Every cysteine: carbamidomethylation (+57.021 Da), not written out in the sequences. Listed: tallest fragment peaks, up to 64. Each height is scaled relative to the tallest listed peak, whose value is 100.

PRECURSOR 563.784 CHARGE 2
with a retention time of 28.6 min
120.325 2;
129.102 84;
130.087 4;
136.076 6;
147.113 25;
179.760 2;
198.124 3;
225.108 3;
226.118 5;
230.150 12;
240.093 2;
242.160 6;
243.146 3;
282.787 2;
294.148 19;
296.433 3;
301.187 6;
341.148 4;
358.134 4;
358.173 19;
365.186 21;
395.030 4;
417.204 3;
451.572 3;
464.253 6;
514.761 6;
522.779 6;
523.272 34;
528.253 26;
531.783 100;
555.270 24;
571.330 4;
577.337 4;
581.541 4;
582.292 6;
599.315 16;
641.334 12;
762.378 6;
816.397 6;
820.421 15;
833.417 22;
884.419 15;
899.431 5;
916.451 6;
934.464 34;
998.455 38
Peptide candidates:
- KNDQIYAM[Oxidation]K: 0.99
Mods: oxidation on M8 | Elemental formula: C48H79N13O16S | Monoisotopic mass: 1125.5488 Da | Cleavages seen: 8 of 8 | Protein match: Protein kinase C zeta type (PRKCZ, Q05513) | Residues: 273-281 | Organism: Homo sapiens
Annotation:
129.102 y1-H2O
130.087 y1-NH3
136.076 Y immonium
147.113 y1
226.118 b2-NH3
230.150 y2-CH4SO
243.146 b2
294.148 y2
301.187 y3-CH4SO
341.148 b3-NH3
358.134 int. NDQ
358.173 b3
365.186 y3
464.253 y4-CH4SO
528.253 y4
531.783 prec-CH4SO^2+
555.270 prec-NH3^2+
577.337 y5-CH4SO
582.292 b5-NH3
599.315 b5
641.334 y5
762.378 b6
816.397 b7-NH3
820.421 y7-CH4SO
833.417 b7
884.419 y7
916.451 b8-CH4SO
934.464 y8-CH4SO
998.455 y8

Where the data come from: Source species: Homo sapiens. Protease for the digest: trypsin. For these spectra the fragmentation method was HCD.